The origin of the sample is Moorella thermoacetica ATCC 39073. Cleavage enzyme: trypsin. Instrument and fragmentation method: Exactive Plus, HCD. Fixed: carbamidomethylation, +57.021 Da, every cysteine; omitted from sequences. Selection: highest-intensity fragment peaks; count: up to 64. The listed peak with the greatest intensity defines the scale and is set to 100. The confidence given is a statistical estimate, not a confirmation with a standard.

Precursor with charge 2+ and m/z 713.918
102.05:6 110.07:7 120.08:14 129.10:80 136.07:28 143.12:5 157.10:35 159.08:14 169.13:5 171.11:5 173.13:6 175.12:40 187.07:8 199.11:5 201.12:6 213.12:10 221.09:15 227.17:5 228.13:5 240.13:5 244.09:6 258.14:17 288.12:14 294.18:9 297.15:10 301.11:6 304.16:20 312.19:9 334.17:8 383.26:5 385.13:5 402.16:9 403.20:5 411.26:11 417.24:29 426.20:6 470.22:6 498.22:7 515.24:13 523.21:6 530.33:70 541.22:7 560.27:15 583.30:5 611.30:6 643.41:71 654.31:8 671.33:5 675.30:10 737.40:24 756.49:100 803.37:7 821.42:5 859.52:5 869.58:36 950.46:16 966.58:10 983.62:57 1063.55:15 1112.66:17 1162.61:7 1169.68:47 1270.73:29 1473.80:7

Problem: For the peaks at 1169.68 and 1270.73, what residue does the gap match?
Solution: A gap of 101.05 fits threonine (T), residue mass 101.05.

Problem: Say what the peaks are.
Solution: imm(E) (102.05), a2 (129.10), b2 (157.10), internal TG (159.08), internal VT-28 (173.13), y1 (175.12), internal GE (187.07), internal VT (201.12), internal LL (227.17), internal NL (228.13), b3-18 (240.13), internal EN (244.09), b3 (258.14), internal TGE (288.12), b4-18 (297.15), internal GEN (301.11), y2 (304.16), internal TGEN (402.16), y3 (417.24), b5-18 (426.20), y4 (530.33), b6-17 (541.22), y5 (643.41), b7-17 (654.31), y6 (756.49), y7 (869.58), y8 (983.62), y9 (1112.66), y10 (1169.68), y11 (1270.73)

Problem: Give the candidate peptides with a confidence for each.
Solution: GVTGENLLILLER (very high, 99%)
Probable second peptide in the scan: YGIMSIPTLVIFKDGAEAGR (3+), giving b2 (221.09), b3 (334.17), y6 (560.27), y7 (675.30), y9 (950.46), y10 (1063.55), y11 (1162.61), y14 (1473.80)